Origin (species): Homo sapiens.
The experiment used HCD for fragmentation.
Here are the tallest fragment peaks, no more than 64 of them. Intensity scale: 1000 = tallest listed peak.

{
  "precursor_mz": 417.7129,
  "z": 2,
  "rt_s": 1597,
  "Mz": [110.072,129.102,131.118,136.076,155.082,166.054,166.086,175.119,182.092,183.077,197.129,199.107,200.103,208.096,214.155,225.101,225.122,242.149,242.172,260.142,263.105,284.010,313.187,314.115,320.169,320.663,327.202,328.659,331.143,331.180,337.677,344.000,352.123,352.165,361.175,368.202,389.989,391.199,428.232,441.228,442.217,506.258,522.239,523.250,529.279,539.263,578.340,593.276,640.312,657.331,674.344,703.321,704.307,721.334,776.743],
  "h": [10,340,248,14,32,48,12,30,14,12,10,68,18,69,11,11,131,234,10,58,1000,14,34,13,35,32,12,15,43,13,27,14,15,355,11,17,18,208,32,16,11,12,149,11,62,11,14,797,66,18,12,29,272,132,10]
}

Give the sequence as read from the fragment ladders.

A precursor at m/z 417.7129 with charge 2+ means a neutral mass of 833.411 Da.

Starting from water plus a proton (19.018), the y series reads from the C-terminus:
y1 166.054: +147.036 = M(+15.99)
y2 263.105: +97.051 = P
y3 391.199: +128.094 = K
y4 522.239: +131.040 = M
y5 593.276: +71.037 = A
y6 721.334: +128.058 = Q
End of the y ladder to MH+: 113.08 = L/I

b ladder from the N-terminus, baseline proton = 1.007:
b2 242.149: +241.142 = tentatively L/I + Q, order unknown
b3 313.187: +71.038 = A

Record: peptide IQAMKPM(ox), matched; mass 833.414 Da, calculated. The masses do not tell L from I, so that choice is not read from the ladders.

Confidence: near certain, 99%
Fragment annotation:
y1	166.054
y2	263.105
y3	391.199
y4	522.239
y5	593.276
y6	721.334
y6^2	361.175
b2	242.149
b3	313.187
y2-64	199.107
y3-64	327.202
y5-64	529.279
y6-17	704.307
b2-17	225.122
a2	214.155
QA internal	200.103
MK internal	260.142
QAM internal	331.143
AMK internal	331.180
AMKP internal	428.232